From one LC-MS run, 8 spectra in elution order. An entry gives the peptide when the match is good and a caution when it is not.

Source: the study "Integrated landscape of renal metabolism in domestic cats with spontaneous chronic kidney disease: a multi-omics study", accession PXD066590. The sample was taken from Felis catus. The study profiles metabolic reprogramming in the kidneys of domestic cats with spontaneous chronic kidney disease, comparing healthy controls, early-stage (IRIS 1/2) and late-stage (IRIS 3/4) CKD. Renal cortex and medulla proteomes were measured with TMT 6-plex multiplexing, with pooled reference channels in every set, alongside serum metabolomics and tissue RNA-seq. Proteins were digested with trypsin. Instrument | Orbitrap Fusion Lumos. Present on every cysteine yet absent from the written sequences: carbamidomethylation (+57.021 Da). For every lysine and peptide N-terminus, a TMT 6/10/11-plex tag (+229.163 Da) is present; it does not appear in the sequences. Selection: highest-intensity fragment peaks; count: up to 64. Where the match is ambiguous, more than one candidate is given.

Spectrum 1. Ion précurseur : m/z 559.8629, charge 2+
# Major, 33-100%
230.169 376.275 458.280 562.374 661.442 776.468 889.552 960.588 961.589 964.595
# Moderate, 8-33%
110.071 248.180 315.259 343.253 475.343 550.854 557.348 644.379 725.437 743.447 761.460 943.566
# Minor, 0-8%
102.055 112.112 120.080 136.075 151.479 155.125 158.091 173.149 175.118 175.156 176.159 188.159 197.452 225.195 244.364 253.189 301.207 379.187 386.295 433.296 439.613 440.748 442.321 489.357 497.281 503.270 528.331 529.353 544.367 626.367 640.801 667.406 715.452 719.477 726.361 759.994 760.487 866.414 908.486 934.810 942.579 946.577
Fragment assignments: none made
Likeliest peptide: no peptide assigned

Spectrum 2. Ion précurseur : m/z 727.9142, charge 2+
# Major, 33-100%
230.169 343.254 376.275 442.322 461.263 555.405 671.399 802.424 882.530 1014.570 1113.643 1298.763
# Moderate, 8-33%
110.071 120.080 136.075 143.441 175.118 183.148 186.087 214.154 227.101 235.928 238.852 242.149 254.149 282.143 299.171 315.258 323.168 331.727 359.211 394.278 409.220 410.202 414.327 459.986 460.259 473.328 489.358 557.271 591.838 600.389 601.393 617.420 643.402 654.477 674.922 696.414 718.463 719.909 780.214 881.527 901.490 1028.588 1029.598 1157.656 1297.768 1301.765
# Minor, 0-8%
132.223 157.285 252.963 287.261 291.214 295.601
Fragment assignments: none made
Likeliest peptide: unassigned

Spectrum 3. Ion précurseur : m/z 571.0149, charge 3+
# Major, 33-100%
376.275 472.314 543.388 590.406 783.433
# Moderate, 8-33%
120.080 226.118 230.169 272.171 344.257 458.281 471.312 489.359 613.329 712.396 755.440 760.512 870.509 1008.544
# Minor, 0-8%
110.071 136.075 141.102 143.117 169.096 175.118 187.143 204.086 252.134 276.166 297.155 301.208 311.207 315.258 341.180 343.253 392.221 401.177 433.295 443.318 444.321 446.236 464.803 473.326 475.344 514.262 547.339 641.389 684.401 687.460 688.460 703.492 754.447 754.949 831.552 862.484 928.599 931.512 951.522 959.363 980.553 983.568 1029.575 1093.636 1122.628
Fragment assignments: none made
Likeliest peptide: unknown

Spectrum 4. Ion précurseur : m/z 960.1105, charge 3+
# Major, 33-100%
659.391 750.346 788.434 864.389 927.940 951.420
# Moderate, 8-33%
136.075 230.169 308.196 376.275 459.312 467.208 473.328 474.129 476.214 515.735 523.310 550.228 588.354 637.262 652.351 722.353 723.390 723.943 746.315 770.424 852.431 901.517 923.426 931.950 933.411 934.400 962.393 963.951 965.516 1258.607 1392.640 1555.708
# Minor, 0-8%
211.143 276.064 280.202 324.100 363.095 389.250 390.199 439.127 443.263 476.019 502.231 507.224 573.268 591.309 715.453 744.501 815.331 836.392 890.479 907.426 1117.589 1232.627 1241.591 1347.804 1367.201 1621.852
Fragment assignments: none made
Likeliest peptide: unidentified
Several fragments fit a peptide of similar m/z: CCSINSPPLYCDSEIEAEM[Oxidation]K/3 at m/z 959.78, with y1 376.275, y2 523.310, b2 550.228, b3 637.262, y3 652.351, y4 723.390, b4 750.346, y5 852.431, b5 864.389, b6 951.420, y6 965.516, b9 1258.607

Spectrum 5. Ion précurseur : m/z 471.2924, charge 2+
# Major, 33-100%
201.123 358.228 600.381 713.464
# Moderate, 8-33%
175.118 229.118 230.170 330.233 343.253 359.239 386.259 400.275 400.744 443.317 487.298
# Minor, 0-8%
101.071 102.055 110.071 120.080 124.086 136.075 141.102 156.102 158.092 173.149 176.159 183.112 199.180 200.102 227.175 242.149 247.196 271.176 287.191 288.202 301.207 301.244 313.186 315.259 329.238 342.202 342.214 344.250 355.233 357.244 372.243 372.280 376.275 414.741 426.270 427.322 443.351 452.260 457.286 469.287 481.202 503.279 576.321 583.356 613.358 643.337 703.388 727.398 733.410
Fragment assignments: none made
Likeliest peptide: not identified

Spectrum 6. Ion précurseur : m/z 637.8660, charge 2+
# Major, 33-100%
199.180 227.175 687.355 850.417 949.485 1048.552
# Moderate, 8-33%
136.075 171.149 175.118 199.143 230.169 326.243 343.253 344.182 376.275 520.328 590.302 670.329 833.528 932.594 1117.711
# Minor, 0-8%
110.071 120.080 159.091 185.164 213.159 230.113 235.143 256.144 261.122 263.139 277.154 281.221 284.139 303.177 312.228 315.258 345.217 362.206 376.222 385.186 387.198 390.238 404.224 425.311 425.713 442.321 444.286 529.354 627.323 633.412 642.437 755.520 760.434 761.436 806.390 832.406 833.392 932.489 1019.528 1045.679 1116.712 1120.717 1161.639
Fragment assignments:
- 175.118: y1
- 303.177: y3
- 404.224: y4
- 343.253: b1
- 387.198: y4-NH3
- 315.258: a1
- 230.169: whole tag
Likeliest peptide: LGELQTTAGR [possible, 40%]

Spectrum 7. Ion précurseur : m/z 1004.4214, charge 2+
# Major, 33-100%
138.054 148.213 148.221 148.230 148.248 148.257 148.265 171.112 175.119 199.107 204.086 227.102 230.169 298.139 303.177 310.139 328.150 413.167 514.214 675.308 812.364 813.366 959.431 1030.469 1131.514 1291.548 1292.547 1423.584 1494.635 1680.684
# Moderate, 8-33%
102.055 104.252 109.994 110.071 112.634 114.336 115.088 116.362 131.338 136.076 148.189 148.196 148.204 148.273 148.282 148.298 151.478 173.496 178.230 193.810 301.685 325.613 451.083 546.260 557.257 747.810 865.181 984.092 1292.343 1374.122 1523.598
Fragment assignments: none made
Likeliest peptide: not identified

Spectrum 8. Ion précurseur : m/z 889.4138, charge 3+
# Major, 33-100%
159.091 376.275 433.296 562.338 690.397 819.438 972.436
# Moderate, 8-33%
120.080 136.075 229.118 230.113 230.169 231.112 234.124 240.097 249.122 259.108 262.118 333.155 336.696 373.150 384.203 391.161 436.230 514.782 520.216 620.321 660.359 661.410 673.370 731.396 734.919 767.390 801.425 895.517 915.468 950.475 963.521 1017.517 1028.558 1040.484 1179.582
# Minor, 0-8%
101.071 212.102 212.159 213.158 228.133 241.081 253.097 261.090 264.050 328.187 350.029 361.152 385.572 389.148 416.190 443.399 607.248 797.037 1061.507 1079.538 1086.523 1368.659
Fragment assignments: none made
Likeliest peptide: unknown